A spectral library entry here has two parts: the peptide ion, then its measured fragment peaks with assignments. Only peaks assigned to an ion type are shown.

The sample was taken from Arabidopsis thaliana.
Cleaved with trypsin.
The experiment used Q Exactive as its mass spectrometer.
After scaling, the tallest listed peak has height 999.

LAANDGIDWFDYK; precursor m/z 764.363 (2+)
310.18 536 y2
425.20 297 y3
758.35 548 y5
873.38 999 y6
986.47 200 y7
1043.48 800 y8
1158.52 575 y9
1272.55 596 y10
1343.58 726 y11
Est. probability: 99%